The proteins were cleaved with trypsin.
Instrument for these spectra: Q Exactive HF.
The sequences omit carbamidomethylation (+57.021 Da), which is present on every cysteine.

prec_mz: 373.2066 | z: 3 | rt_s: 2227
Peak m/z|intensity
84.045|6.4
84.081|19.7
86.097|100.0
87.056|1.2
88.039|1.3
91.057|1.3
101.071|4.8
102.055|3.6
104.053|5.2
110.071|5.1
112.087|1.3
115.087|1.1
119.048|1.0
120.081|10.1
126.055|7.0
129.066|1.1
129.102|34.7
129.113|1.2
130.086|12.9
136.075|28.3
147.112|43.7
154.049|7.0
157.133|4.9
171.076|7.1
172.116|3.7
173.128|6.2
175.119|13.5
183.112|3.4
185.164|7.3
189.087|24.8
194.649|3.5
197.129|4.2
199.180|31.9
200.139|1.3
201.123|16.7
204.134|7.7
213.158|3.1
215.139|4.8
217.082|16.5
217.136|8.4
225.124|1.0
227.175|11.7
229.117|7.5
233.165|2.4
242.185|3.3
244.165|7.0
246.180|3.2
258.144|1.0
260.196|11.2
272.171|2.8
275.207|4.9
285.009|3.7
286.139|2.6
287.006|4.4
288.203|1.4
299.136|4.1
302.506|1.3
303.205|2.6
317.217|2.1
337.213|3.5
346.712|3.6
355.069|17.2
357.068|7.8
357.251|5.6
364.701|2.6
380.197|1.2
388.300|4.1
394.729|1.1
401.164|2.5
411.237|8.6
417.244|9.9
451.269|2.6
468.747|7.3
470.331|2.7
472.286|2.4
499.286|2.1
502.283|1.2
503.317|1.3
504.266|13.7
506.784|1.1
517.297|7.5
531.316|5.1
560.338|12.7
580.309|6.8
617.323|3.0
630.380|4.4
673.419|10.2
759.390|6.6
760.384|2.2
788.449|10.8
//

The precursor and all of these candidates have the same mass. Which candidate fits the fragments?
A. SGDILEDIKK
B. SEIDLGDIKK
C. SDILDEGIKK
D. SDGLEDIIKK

B fits best. b and y ions matched in the spectrum: 5 for A, 11 for B, 4 for C and 4 for D.

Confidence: 99%
What each peak is: [(86.10, "L/I immonium"), (147.11, "y1"), (129.10, "y1-H2O"), (189.09, "a2"), (84.08, "K-NH3 immonium"), (217.08, "b2"), (130.09, "y1-NH3"), (560.34, "y5"), (788.45, "y7"), (673.42, "y6"), (84.05, "E-H2O immonium"), (275.21, "y2"), (102.06, "E immonium"), (337.21, "y6++"), (194.65, "y3++"), (451.27, "y8++"), (286.14, "DLG internal"), (401.16, "DLGD internal"), (88.04, "D immonium"), (503.32, "y4"), (394.73, "y7++"), (506.78, "y9-H2O++")]